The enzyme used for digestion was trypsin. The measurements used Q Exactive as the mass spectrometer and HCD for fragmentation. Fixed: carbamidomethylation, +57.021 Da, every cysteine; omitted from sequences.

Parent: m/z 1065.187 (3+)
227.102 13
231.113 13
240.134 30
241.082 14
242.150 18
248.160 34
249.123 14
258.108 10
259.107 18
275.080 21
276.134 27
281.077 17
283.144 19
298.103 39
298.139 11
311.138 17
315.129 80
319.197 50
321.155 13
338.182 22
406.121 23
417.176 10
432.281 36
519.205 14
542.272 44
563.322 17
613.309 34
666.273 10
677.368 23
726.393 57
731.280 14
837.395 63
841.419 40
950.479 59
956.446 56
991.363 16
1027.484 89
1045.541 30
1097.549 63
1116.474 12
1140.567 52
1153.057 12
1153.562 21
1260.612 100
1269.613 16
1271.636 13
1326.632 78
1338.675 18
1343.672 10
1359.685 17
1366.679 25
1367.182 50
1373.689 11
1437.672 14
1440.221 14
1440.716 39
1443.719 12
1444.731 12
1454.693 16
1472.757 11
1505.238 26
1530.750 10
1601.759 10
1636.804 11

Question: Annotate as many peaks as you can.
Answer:
248.160 → y2 +TK
319.197 → y3 +A
432.281 → y4 +L
563.322 → y5 +M
677.368 → y6 +N
837.395 → y7 +C
950.479 → y8 +L
1097.549 → y9 +F
1260.612 → y10 +Y
1359.685 → y11 +V
1530.750 → y13 +GN
1153.057 → y20^2
1366.679 → y25^2
1440.221 → y26^2 +F
315.129 → b3 +GQE
1045.541 → b10
1271.636 → b12 +PE
1443.719 → b14 +AT
298.103 → b3-17
298.139 → internal-PEA
406.121 → internal-CNM
519.205 → internal-LCNM
1153.562 → y20^2+i
1367.182 → y25^2+i
1440.716 → y26^2+i
1444.731 → b14+i

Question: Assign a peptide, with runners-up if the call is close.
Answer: GQEFGGSLIRPEATGYGNVYFLCNMLATK
Chance of being right: 99%
Probably co-isolated: GSLQPGHMYEM[Oxidation]ESEFQGELADDLAGFYR/3 at m/z 1065.14, with y2 338.182, y4 542.272, y5 613.309, y6 726.393, y7 841.419, y8 956.446, y9 1027.484, y10 1140.567, y11 1269.613, y12 1326.632, y13 1454.693, y14 1601.759